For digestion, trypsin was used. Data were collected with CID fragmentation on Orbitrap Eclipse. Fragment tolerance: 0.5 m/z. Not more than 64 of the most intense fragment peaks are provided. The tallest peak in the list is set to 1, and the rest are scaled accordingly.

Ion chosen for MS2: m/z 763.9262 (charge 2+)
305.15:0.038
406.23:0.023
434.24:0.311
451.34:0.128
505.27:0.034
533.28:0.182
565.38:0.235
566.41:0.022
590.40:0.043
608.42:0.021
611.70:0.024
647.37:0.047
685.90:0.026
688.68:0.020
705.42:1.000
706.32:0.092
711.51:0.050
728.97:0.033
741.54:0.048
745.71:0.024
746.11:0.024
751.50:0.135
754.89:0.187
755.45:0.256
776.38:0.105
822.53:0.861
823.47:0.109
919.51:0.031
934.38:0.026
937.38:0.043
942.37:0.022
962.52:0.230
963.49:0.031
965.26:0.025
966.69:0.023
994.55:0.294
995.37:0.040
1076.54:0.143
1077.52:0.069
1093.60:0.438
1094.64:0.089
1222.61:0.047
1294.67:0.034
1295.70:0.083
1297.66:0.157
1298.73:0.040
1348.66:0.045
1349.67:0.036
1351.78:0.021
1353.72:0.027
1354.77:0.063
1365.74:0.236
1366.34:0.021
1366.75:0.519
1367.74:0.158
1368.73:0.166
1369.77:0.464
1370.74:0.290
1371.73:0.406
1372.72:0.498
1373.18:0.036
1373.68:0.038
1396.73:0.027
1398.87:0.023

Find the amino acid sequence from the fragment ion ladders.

Since the precursor at m/z 763.9262 has charge 2+, its neutral mass is 1525.838 Da.

y series from the C-terminal end, starting value H2O + H+ (19.018):
y1 451.34: +432.32 = K(+304.21)
y2 565.38: +114.04 = N
y3 751.50: +186.12 = W
y4 822.53: +71.03 = A
y5 937.38: +114.85 = D
y6 994.55: +57.17 = G
y7 1093.60: +99.05 = V
MH+ minus the last y ion: 433.25 = E with the terminal +304.21

b ladder as read from the N-terminus, with a proton (1.007) as the base:
b1 434.24: +433.23 = E with the terminal +304.21
b2 533.28: +99.04 = V
b3 590.40: +57.12 = G
b4 705.42: +115.02 = D
b5 776.38: +70.96 = A
b6 962.52: +186.14 = W
b7 1076.54: +114.02 = N
The last b ion falls 432.29 short of MH+ minus water, which corresponds to K(+304.21)

The peptide comes out as (tmtpro)-EVGDAWNK(tmtpro), calculated mass 1525.839 Da.

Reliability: confident
Peak identities: 406.23 = a1, 434.24 = b1, 451.34 = y1, 505.27 = a2, 533.28 = b2, 565.38 = y2, 566.41 = y2 13C, 590.40 = b3, 705.42 = b4, 706.32 = b4 13C, 751.50 = y3, 754.89 = p-H2O^2, 776.38 = b5, 822.53 = y4, 823.47 = y4 13C, 919.51 = y5-H2O, 937.38 = y5, 962.52 = b6, 963.49 = b6 13C, 994.55 = y6, 995.37 = y6 13C, 1076.54 = b7, 1077.52 = b7 13C, 1093.60 = y7, 1094.64 = y7 13C